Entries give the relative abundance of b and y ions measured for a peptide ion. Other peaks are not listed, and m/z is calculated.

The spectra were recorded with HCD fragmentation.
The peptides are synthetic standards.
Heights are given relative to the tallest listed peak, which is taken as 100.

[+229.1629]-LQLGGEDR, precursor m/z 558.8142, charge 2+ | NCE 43
• (175.119, 100) "y1"
• (290.146, 48) "y2"
• (343.254, 41) "b1"
• (419.188, 2) "y3"
• (471.313, 54) "b2"
• (476.210, 4) "y4"
• (533.231, 13) "y5"
• (584.397, 11) "b3"
• (641.418, 12) "b4"
• (646.315, 10) "y6"
• (698.440, 13) "b5"
• (774.374, 9) "y7"
• (827.482, 7) "b6"
• (942.509, 10) "b7"

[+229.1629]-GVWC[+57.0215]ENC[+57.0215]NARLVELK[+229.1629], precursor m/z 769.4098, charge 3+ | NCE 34
• (287.192, 47) "b1"
• (376.276, 100) "y1"
• (386.260, 92) "b2"
• (489.360, 81) "y2"
• (493.832, 6) "y6++"
• (529.350, 11) "y7++"
• (572.339, 61) "b3"
• (586.372, 8) "y8++"
• (618.402, 78) "y3"
• (666.387, 11) "y9++"
• (717.471, 64) "y4"
• (723.408, 81) "y10++"
• (732.370, 36) "b4"
• (738.837, 44) "b10++"
• (787.930, 22) "y11++"
• (795.379, 11) "b11++"
• (830.555, 53) "y5"
• (844.914, 17) "b12++"
• (861.413, 42) "b5"
• (867.945, 36) "y12++"
• (909.435, 58) "b13++"
• (960.985, 89) "y13++"
• (965.977, 14) "b14++"
• (975.456, 42) "b6"
• (1010.519, 22) "y14++"
• (1135.486, 11) "b7"
• (1249.529, 6) "b8"

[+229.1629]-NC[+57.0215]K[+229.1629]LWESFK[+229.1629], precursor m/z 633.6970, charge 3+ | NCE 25
• (344.213, 10) "b1"
• (376.276, 22) "y1"
• (431.254, 24) "b3++"
• (487.797, 68) "b4++"
• (504.244, 6) "b2"
• (523.344, 18) "y2"
• (580.836, 90) "b5++"
• (610.376, 71) "y3"
• (645.357, 100) "b6++"
• (688.873, 26) "b7++"
• (698.424, 11) "y7++"
• (739.419, 41) "y4"
• (762.408, 16) "b8++"
• (778.439, 12) "y8++"
• (925.498, 26) "y5"
• (1038.582, 5) "y6"

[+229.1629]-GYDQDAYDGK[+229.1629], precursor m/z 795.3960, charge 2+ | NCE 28
• (287.192, 5) "b1"
• (376.276, 4) "y1"
• (433.297, 100) "y2"
• (450.255, 6) "b2"
• (548.324, 7) "y3"
• (565.282, 51) "b3"
• (693.341, 5) "b4"
• (711.387, 5) "y4"
• (782.425, 39) "y5"
• (808.367, 43) "b5"
• (879.405, 5) "b6"
• (897.452, 7) "y6"
• (1025.510, 25) "y7"
• (1042.468, 6) "b7"
• (1140.537, 5) "y8"
• (1157.495, 53) "b8"
• (1303.600, 4) "y9"

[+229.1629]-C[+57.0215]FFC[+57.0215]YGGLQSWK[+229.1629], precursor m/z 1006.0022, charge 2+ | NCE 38
• (376.276, 100) "y1"
• (390.201, 86) "b1"
• (537.269, 55) "b2"
• (562.355, 39) "y2"
• (649.387, 54) "y3"
• (684.338, 45) "b3"
• (777.446, 23) "y4"
• (844.368, 44) "b4"
• (947.551, 16) "y6"
• (1004.573, 37) "y7"
• (1007.432, 21) "b5"
• (1064.453, 20) "b6"
• (1121.475, 31) "b7"
• (1167.636, 15) "y8"
• (1234.559, 15) "b8"
• (1327.667, 11) "y9"
• (1362.617, 13) "b9"
• (1449.649, 5) "b10"

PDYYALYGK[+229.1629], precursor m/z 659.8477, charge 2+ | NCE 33
• (213.087, 61) "b2"
• (376.150, 54) "b3"
• (376.276, 42) "y1"
• (433.297, 82) "y2"
• (539.214, 13) "b4"
• (596.361, 100) "y3"
• (610.251, 19) "b5"
• (709.445, 58) "y4"
• (723.335, 5) "b6"
• (780.482, 48) "y5"
• (943.545, 16) "y6"
• (1106.608, 3) "y7"

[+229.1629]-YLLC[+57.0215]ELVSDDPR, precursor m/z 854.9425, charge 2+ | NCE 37
• (175.119, 13) "y1"
• (272.172, 100) "y2"
• (393.234, 11) "b1"
• (506.318, 11) "b2"
• (619.402, 8) "b3"
• (779.432, 5) "b4"
• (908.475, 12) "b5"
• (1021.559, 9) "b6"
• (1120.627, 5) "b7"
• (1322.686, 2) "b9"
• (1437.713, 9) "b10"

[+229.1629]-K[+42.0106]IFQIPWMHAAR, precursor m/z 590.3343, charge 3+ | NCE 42
• (175.119, 15) "y1"
• (200.642, 4) "b1++"
• (227.630, 6) "y4++"
• (246.156, 4) "y2"
• (257.184, 6) "b2++"
• (293.150, 1) "y5++"
• (317.193, 8) "y3"
• (330.718, 3) "b3++"
• (386.190, 3) "y6++"
• (394.747, 1) "b4++"
• (400.276, 70) "b1"
• (434.716, 5) "y7++"
• (454.252, 22) "y4"
• (513.360, 100) "b2"
• (585.293, 33) "y5"
• (660.428, 55) "b3"
• (771.372, 26) "y6"
• (788.487, 53) "b4"
• (868.425, 75) "y7"
• (901.571, 8) "b5"
• (981.509, 2) "y8"

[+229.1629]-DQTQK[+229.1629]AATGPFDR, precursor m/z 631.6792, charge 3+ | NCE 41
• (175.119, 100) "y1"
• (290.146, 4) "y2"
• (345.197, 42) "b1"
• (437.214, 3) "y3"
• (473.256, 17) "b2"
• (530.314, 27) "b5++"
• (534.267, 7) "y4"
• (565.832, 30) "b6++"
• (574.303, 8) "b3"
• (591.289, 13) "y5"
• (596.338, 15) "y9++"
• (601.351, 28) "b7++"
• (651.875, 12) "b8++"
• (660.367, 5) "y10++"
• (680.385, 24) "b9++"
• (692.336, 14) "y6"
• (702.362, 9) "b4"
• (710.891, 6) "y11++"
• (763.373, 15) "y7"
• (774.920, 13) "y12++"
• (802.446, 3) "b11++"
• (834.410, 16) "y8"
• (859.959, 17) "b12++"
• (1191.668, 5) "y9"

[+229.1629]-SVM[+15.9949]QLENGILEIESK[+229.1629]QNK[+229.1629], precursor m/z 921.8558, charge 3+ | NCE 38
• (317.202, 85) "b1"
• (376.276, 91) "y1"
• (416.271, 89) "b2"
• (488.321, 27) "y4++"
• (490.319, 56) "y2"
• (531.837, 100) "y5++"
• (563.306, 24) "b3"
• (596.359, 47) "y6++"
• (618.377, 58) "y3"
• (652.901, 80) "y7++"
• (691.365, 36) "b4"
• (717.422, 36) "y8++"
• (773.964, 55) "y9++"
• (804.449, 31) "b5"
• (830.506, 16) "y10++"
• (859.017, 33) "y11++"
• (916.038, 31) "y12++"
• (933.491, 24) "b6"
• (975.635, 20) "y4"
• (980.559, 31) "y13++"
• (1037.101, 24) "y14++"
• (1062.667, 36) "y5"
• (1101.131, 9) "y15++"
• (1104.556, 25) "b8"
• (1191.710, 53) "y6"
• (1217.640, 16) "b9"
• (1304.794, 36) "y7"
• (1433.836, 22) "y8"
• (1546.921, 27) "y9"

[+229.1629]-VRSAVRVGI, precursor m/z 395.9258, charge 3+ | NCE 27
• (132.102, 39) "y1"
• (189.123, 42) "y2"
• (243.174, 100) "b2++"
• (286.690, 22) "b3++"
• (322.208, 14) "b4++"
• (329.239, 22) "b1"
• (371.742, 22) "b5++"
• (429.269, 8) "y8++"
• (444.293, 50) "y4"
• (543.361, 72) "y5"
• (614.398, 47) "y6"
• (701.430, 56) "y7"

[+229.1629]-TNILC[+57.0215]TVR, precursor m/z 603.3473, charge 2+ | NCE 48
• (175.119, 100) "y1"
• (274.187, 17) "y2"
• (331.218, 27) "b1"
• (375.235, 13) "y3"
• (445.261, 97) "b2"
• (535.266, 7) "y4"
• (558.345, 70) "b3"
• (648.350, 6) "y5"
• (671.429, 20) "b4"
• (761.434, 3) "y6"
• (831.460, 6) "b5"
• (875.477, 3) "y7"
• (932.507, 1) "b6"